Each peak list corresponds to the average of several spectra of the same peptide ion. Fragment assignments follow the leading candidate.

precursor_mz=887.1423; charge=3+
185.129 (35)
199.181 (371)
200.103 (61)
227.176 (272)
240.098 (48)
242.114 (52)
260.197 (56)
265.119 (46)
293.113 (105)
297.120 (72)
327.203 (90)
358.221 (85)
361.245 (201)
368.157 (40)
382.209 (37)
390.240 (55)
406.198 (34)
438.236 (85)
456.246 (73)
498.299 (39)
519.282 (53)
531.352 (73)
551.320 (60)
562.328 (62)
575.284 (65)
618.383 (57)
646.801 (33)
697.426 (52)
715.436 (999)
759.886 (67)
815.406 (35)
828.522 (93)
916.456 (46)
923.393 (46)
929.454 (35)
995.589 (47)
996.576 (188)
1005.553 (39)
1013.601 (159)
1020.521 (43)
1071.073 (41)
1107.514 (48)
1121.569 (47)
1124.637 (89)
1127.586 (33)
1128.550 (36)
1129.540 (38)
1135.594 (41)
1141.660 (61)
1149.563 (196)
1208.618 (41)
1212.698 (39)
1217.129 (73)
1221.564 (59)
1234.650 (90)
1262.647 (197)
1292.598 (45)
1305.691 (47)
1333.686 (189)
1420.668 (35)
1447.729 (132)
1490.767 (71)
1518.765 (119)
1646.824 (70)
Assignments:
  260.20 y2 +LK
  361.25 y3 +T
  531.35 y5 +GI
  618.38 y6 +S
  715.44 y7 +P
  358.22 y7++
  828.52 y8 +L
  1013.60 y10 +QG
  1141.66 y11 +Q
  1212.70 y12 +A
  1005.55 y19++
  1071.07 y20++ +M
  1135.59 y21++ +E
  1217.13 y22++ +Y
  227.18 b2 +LL
  390.24 b3 +Y
  519.28 b4 +E
  1020.52 b8
  1149.56 b9 +E
  575.28 b9++
  1262.65 b10 +I
  1333.69 b11 +A
  1447.73 b12 +N
  1518.77 b13 +A
  759.89 b13++
  1646.82 b14 +Q
  916.46 b16++ +QG
  697.43 y7-H2O
  995.59 y10-H2O
  996.58 y10-NH3
  498.30 y10-H2O++
  1124.64 y11-NH3
  562.33 y11-H2O++
  1208.62 y22-NH3++
  815.41 b14-NH3++
  199.18 a2
  1121.57 a9
  1234.65 a10
  1305.69 a11
  1490.77 a13
  185.13 internal IA
  200.10 internal AQ
  242.11 internal PSG
  265.12 internal YE-CO
  293.11 internal YE
  406.20 internal LYE
  456.25 internal PSGIT
Potential peptides:
1) LLYEMVDREIANAQQGLPSGITLK - 99%
Modified residues: none; Backbone bonds with an ion: 17 of 23; Organism: Escherichia coli; Residues whose order the peaks leave open: V6-R8, Q15-G16, G20-I21, L23-K24

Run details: Material from Escherichia coli was analysed. Method used for fragmentation: HCD.